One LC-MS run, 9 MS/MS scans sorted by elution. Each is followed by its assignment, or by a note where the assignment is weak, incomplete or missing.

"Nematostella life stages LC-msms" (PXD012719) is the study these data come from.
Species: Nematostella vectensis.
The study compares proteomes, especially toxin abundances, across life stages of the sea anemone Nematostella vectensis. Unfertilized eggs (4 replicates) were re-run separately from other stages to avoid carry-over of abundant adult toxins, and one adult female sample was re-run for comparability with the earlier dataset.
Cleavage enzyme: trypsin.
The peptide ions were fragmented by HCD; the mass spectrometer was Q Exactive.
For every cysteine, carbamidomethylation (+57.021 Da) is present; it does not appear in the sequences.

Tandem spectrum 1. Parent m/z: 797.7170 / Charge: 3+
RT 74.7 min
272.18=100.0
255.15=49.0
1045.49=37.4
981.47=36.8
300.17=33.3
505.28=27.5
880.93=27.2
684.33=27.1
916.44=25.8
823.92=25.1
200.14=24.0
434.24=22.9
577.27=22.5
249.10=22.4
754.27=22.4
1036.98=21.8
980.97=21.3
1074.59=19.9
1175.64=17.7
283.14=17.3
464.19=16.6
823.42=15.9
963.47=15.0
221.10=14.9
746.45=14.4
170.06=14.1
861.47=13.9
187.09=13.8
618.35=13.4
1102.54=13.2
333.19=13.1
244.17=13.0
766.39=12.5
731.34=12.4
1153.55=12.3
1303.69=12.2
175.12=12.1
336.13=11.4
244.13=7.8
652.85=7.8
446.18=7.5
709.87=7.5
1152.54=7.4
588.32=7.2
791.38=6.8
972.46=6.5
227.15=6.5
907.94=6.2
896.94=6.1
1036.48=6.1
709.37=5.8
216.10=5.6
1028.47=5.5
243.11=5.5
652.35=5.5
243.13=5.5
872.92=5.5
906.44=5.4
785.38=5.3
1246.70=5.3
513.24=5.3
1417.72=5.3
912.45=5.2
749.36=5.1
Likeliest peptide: WLEEADNNNGATGGVDKLATTGR via the M+2 peak - 0.99
Mods: none; Protein match: POU domain protein (NEMVEDRAFT_v1g129257, A7SRV9); Taxon: Nematostella vectensis; Measured neutral mass: 2390.129 Da (M+2 peak)
Fragment annotation: 175.12 is y1+; 333.19 is y3+; 434.24 is y4+; 505.28 is y5+; 618.35 is y6+; 746.45 is y7+; 861.47 is y8+; 1074.59 is y11+; 1175.64 is y12+; 588.32 is y12++; 1246.70 is y13+; 1303.69 is y14+; 652.35 is y14++; 1417.72 is y15+; 709.37 is y15++; 766.39 is y16++; 823.42 is y17++; 880.93 is y18++; 916.44 is y19++; 980.97 is y20++; 1045.49 is y21++; 300.17 is b2+; 907.94 is y19-NH3++; 972.46 is y20-NH3++; 1036.48 is y21-H2O++; 1036.98 is y21-NH3++; 272.18 is a2+; 791.38 is precursor-NH3+++; 216.10 is TGG internal; 243.11 is NGA internal; 243.13 is LE internal; 244.13 is DK internal; 652.85 is y14++ iso1; 709.87 is y15++ iso1; 823.92 is y17++ iso1; 981.47 is y20++ iso1

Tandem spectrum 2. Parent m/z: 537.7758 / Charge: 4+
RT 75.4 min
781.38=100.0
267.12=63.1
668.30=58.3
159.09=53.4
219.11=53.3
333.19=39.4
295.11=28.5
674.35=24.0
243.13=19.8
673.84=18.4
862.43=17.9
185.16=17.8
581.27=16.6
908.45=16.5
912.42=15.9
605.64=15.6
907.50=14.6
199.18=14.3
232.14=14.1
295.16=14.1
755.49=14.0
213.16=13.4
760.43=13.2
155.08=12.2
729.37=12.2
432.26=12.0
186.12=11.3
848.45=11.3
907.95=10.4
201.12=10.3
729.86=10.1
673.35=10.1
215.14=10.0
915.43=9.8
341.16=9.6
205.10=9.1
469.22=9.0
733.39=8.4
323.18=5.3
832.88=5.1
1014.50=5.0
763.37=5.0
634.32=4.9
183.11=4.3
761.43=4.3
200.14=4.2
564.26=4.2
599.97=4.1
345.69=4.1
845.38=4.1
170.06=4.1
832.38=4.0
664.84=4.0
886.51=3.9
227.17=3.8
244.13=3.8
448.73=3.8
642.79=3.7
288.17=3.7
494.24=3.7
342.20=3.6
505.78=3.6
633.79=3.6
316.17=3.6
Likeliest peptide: FGKPGWQSGTGHFTQVVWK via the M+1 peak - 0.90
Mods: none; Protein match: SCP domain-containing protein (NEMVEDRAFT_v1g214210, A7SLP0); Taxon: Nematostella vectensis; Measured neutral mass: 2147.074 Da (M+1 peak)
Fragment annotation: 432.26 is y3+; 760.43 is y6+; 907.50 is y7+; 673.84 is y12++; 205.10 is b2+; 333.19 is b3+; 673.35 is b6+; 907.95 is b17++; 605.64 is b17+++; 664.84 is y12-H2O++; 316.17 is b3-NH3+; 341.16 is PGW internal; 469.22 is PGWQ internal; 159.09 is immonium W; 674.35 is b6+ iso1; 908.45 is b17++ iso1

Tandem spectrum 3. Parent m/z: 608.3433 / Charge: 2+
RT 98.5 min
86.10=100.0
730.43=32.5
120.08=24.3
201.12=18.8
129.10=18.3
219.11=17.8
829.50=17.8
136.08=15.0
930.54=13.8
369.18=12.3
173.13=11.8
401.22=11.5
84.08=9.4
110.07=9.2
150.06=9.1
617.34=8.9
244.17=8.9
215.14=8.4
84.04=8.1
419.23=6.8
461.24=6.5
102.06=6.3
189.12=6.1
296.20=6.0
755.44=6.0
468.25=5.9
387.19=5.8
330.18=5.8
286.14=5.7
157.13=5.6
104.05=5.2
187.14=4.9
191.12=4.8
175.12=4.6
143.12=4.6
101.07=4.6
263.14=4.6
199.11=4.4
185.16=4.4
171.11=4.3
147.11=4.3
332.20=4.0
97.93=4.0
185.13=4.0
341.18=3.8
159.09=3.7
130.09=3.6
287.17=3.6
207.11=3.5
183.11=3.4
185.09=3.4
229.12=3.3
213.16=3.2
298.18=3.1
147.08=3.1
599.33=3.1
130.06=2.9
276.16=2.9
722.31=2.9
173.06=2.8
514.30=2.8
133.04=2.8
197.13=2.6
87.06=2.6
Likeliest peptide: GDLTVLRPTLM - 0.99
Mods: none; Protein match: long-chain-fatty-acid--CoA ligase (NEMVEDRAFT_v1g195566, A7T2D4); Taxon: Nematostella vectensis; Measured neutral mass: 1214.672 Da
Fragment annotation: 150.06 is y1+; 263.14 is y2+; 461.24 is y4+; 617.34 is y5+; 730.43 is y6+; 829.50 is y7+; 930.54 is y8+; 173.06 is b2+; 286.14 is b3+; 387.19 is b4+; 599.33 is b6+; 755.44 is b7+; 369.18 is b4-H2O+; 468.25 is b5-H2O+; 171.11 is PT-CO internal; 173.13 is TV-CO internal; 183.11 is TV-H2O internal; 185.16 is VL-CO internal; 187.14 is LT-CO internal; 197.13 is LT-H2O internal; 199.11 is PT internal; 201.12 is TV internal; 213.16 is VL internal; 215.14 is LT internal; 229.12 is DL internal; 86.10 is immonium L/I; 104.05 is immonium M

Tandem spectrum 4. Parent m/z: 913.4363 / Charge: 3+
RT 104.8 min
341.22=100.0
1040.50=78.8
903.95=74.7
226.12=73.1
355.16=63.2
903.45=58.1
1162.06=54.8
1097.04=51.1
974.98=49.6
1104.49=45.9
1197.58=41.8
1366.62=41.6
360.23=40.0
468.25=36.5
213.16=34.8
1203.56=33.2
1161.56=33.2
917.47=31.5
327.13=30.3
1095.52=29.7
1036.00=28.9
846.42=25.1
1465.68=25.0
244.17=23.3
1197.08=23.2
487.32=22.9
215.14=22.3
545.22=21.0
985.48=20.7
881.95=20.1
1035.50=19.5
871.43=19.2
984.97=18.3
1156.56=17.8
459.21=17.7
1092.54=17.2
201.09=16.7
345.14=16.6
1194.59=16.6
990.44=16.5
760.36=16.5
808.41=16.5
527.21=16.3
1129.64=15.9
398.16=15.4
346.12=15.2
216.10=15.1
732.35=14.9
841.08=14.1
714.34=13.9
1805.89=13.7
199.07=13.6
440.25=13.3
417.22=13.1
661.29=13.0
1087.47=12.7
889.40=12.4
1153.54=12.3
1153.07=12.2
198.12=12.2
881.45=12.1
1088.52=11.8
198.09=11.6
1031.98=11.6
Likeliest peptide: AGSEAEIMDAFNAWDKEGRGDIQVK via the M+1 peak - 0.90
Mods: none; Protein match: EF-hand domain-containing protein (NEMVEDRAFT_v1g247005, A7SRU9); Taxon: Nematostella vectensis; Measured neutral mass: 2737.287 Da (M+1 peak)
Fragment annotation: 487.32 is y4+; 244.17 is y4++; 1129.64 is y10+; 808.41 is y14++; 881.95 is y15++; 917.47 is y16++; 974.98 is y17++; 1040.50 is y18++; 1097.04 is y19++; 1161.56 is y20++; 1197.08 is y21++; 216.10 is b3+; 345.14 is b4+; 545.22 is b6+; 1031.98 is y18-NH3++; 1088.52 is y19-NH3++; 198.09 is b3-H2O+; 327.13 is b4-H2O+; 398.16 is b5-H2O+; 527.21 is b6-H2O+; 341.22 is IQV internal; 1162.06 is y20++ iso1; 1197.58 is y21++ iso1

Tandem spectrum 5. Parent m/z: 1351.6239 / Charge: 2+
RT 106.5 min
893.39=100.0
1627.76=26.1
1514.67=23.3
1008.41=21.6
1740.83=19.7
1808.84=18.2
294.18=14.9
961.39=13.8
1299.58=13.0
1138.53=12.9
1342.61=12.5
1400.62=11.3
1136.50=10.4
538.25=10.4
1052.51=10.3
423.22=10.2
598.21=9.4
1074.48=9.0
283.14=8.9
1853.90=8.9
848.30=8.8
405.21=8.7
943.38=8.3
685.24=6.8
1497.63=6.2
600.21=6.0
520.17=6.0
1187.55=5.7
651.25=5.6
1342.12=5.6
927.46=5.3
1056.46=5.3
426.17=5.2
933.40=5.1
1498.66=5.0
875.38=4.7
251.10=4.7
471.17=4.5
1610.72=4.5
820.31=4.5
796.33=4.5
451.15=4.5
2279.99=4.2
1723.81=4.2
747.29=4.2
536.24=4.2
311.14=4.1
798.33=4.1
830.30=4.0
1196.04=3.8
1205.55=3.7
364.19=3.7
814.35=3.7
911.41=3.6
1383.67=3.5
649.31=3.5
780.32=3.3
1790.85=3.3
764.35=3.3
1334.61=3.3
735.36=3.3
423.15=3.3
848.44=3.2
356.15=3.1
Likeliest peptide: FYDGDSYIILNTYKDPEEDEFK via the M+1 peak - 0.90
Mods: none; Protein match: Gelsolin-like domain-containing protein (NEMVEDRAFT_v1g177729, A7RGU9); Taxon: Nematostella vectensis; Measured neutral mass: 2701.233 Da (M+1 peak)
Fragment annotation: 294.18 is y2+; 423.22 is y3+; 538.25 is y4+; 796.33 is y6+; 893.39 is y7+; 1008.41 is y8+; 1136.50 is y9+; 1299.58 is y10+; 1400.62 is y11+; 1514.67 is y12+; 1627.76 is y13+; 1740.83 is y14+; 1853.90 is y15+; 927.46 is y15++; 1052.51 is y17++; 1138.53 is y19++; 1196.04 is y20++; 311.14 is b2+; 426.17 is b3+; 598.21 is b5+; 685.24 is b6+; 848.30 is b7+; 961.39 is b8+; 1074.48 is b9+; 1187.55 is b10+; 1808.84 is b15+; 405.21 is y3-H2O+; 875.38 is y7-H2O+; 1497.63 is y12-NH3+; 1610.72 is y13-NH3+; 1723.81 is y14-NH3+; 830.30 is b7-H2O+; 943.38 is b8-H2O+; 1056.46 is b9-H2O+; 1790.85 is b15-H2O+; 283.14 is a2+; 820.31 is a7+; 933.40 is a8+; 1342.12 is precursor-H2O++; 1342.61 is precursor-NH3++; 251.10 is SY internal; 356.15 is PEE internal; 364.19 is SYI internal; 423.15 is GDSY internal; 451.15 is YDGD internal; 471.17 is DPEE internal; 600.21 is PEEDE internal; 747.29 is PEEDEF internal

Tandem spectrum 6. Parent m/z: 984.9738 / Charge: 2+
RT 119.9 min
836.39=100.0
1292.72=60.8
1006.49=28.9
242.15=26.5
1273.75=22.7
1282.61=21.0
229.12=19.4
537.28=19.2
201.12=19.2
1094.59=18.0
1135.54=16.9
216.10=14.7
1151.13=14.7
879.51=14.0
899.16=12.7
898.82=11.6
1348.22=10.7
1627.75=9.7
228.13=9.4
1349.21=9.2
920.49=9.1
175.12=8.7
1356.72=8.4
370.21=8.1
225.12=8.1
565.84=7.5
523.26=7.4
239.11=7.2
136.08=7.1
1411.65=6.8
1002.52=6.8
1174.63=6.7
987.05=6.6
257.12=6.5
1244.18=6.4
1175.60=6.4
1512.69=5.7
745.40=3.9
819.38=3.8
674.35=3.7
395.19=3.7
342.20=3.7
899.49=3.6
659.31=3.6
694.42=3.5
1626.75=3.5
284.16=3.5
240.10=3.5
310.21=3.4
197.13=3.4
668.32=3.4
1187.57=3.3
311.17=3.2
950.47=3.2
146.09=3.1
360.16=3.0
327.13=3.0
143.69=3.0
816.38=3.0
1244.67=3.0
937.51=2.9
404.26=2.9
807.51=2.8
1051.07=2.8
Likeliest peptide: DLINTEFEGLPSDFNTR via the M+1 peak - 0.99
Mods: none; Protein match: Retinoblastoma-like protein 1 (NEMVEDRAFT_v1g239885, A7RQ05); Taxon: Nematostella vectensis; Measured neutral mass: 1967.933 Da (M+1 peak)
Fragment annotation: 175.12 is y1+; 537.28 is y4+; 836.39 is y7+; 1006.49 is y9+; 1135.54 is y10+; 1282.61 is y11+; 1411.65 is y12+; 1512.69 is y13+; 1626.75 is y14+; 229.12 is b2+; 342.20 is b3+; 668.32 is b6-H2O+; 816.38 is b7-NH3+; 201.12 is a2+; 1627.75 is y14+ iso1

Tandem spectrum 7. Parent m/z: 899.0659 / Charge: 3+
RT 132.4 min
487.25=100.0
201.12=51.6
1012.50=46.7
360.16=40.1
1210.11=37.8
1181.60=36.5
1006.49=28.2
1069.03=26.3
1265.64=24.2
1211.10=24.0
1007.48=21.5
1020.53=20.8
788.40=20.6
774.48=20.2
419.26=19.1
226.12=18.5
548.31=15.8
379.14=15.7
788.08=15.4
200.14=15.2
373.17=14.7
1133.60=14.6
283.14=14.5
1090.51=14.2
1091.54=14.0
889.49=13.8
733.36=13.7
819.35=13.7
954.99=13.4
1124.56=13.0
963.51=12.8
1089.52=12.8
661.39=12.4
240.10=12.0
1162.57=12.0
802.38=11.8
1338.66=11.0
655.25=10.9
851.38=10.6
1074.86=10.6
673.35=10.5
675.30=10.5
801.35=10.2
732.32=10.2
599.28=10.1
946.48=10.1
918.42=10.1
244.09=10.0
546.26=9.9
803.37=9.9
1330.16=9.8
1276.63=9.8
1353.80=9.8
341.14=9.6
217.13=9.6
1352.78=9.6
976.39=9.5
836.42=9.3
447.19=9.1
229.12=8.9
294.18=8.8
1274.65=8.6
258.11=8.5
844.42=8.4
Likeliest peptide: CAFFEPVTWDDYGVGFESVPGGEK via the M+2 peak - 0.90
Mods: only the fixed ones; Protein match: Endoglycoceramidase (NEMVEDRAFT_v1g202599, A7RV54); Taxon: Nematostella vectensis; Measured neutral mass: 2694.176 Da (M+2 peak)
Fragment annotation: 487.25 is y5+; 673.35 is y7+; 802.38 is y8+; 1006.49 is y10+; 1162.57 is y12+; 379.14 is b3+; 655.25 is b5+; 851.38 is b7+; 373.17 is y4-NH3+

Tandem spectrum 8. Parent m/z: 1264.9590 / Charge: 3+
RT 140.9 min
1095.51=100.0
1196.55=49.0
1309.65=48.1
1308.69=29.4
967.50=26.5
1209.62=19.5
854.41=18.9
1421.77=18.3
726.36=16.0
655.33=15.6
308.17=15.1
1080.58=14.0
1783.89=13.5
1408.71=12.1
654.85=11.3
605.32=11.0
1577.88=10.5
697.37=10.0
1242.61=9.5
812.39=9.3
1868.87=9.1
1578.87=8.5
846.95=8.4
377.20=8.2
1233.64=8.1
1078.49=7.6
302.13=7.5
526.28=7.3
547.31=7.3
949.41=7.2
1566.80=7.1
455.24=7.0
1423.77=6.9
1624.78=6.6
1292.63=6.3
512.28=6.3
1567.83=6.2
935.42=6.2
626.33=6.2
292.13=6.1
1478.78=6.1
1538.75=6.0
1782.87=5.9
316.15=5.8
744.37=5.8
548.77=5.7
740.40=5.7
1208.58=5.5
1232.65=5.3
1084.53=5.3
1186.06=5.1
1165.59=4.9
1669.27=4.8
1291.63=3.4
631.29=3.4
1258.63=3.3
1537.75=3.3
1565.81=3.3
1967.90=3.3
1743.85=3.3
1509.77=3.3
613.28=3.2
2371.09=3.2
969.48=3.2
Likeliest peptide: IGHFAEAQILEVLGVDMVDESEVLTPADDANHIDK via the M+2 peak - 0.99
Mods: none; Protein match: pyridoxal 5'-phosphate synthase (glutamine hydrolyzing) (NEMVEDRAFT_v1g194582, A7SXL5); Taxon: Nematostella vectensis; Measured neutral mass: 3791.855 Da (M+2 peak)
Fragment annotation: 512.28 is y4+; 626.33 is y5+; 697.37 is y6+; 812.39 is y7+; 1095.51 is y10+; 1196.55 is y11+; 1309.65 is y12+; 1408.71 is y13+; 1537.75 is y14+; 1624.78 is y15+; 1868.87 is y17+; 1967.90 is y18+; 1291.63 is y24++; 308.17 is b3+; 455.24 is b4+; 526.28 is b5+; 655.33 is b6+; 726.36 is b7+; 854.41 is b8+; 967.50 is b9+; 1080.58 is b10+; 1209.62 is b11+; 605.32 is b11++; 1308.69 is b12+; 654.85 is b12++; 1421.77 is b13+; 1478.78 is b14+; 1577.88 is b15+; 846.95 is b16++; 1078.49 is y10-NH3+; 1538.75 is b29-H2O++; 1258.63 is precursor-NH3+++; 316.15 is SEV internal

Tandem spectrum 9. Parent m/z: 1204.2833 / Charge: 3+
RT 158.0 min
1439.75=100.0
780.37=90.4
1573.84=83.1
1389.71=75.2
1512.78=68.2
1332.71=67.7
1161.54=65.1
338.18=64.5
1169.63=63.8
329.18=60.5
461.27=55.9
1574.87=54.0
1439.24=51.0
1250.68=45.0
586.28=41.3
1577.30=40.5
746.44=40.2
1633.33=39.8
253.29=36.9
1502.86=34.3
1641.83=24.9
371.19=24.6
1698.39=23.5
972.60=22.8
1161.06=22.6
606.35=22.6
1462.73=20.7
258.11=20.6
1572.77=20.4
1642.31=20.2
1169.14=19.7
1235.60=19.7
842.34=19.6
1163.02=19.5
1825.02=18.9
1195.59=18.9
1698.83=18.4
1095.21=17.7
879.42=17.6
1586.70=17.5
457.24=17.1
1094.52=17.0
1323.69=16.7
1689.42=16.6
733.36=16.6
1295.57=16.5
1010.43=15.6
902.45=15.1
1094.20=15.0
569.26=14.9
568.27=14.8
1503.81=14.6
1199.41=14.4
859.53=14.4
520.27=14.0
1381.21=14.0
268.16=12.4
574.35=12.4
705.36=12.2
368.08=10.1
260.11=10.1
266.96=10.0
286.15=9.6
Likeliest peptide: SQIQEFVDYYGTAGVQHIALN[+0.9840]TSDIITAISNLK - 0.65; alternatively SQIQEFVDYYGTAGVQHIALNTSDIITAISNLK via the M+1 peak - 0.20; alternatively something unlisted - 0.15
The 1 Da shift has two readings: isotope or deamidation.
Measured neutral mass: 3609.828 Da
Fragment annotation under the best match: 461.27 is y4+; 574.35 is y5+; 746.44 is y7+; 859.53 is y8+; 972.60 is y9+; 1503.81 is y14+; 1574.87 is y15+; 1825.02 is y17+; 1169.63 is y23++; 1332.71 is y25++; 1439.75 is y27++; 1641.83 is y30++; 1698.39 is y31++; 329.18 is b3+; 457.24 is b4+; 586.28 is b5+; 733.36 is b6+; 1323.69 is y25-H2O++; 1381.21 is y26-H2O++; 1633.33 is y30-NH3++; 568.27 is b5-H2O+; 569.26 is b5-NH3+; 371.19 is IQE internal